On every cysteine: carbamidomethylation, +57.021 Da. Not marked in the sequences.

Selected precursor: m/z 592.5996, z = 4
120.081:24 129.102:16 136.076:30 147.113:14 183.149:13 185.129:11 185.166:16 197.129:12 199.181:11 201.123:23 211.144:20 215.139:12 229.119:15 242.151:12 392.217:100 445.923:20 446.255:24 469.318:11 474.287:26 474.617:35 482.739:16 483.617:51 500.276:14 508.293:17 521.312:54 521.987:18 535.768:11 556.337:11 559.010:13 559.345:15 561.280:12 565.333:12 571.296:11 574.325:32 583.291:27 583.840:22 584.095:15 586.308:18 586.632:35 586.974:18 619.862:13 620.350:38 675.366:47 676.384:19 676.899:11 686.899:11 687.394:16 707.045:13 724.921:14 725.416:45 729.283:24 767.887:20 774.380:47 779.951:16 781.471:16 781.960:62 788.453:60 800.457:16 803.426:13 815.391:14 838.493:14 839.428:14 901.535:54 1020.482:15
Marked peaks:
y1 +K 147.11
y5 574.33
y6 +T 675.37
y7 +L 788.45
y8 +L 901.54
y10^2+ +PL 556.34
y1-18 129.10
y12-17^2+ 676.38
b11-18^2+ 619.86
b11-17^2+ 620.35
b13-18^2+ 724.92
b13-17^2+ 725.42
b14-18^2+ 781.47
b14-17^2+ 781.96
b15-17^2+ 838.49
Top hit: QPLLPHKKGEQPLLLTNAELK
Confidence in the match: fairly high, 90%
Could also be: none found
Formula: C108H183N29O30 | Precursor error: +0.3 ppm | Matched intensity: 31% | Backbone bonds with an ion: 6 of 20 | Measured neutral mass: 2366.369 Da | Order not fixed by the main ion series: Q1-Q11, P12-L13, N17-L20

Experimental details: Experimental condition: run type: standard. For these spectra the fragmentation method was HCD. Origin: chemical peptide synthesis.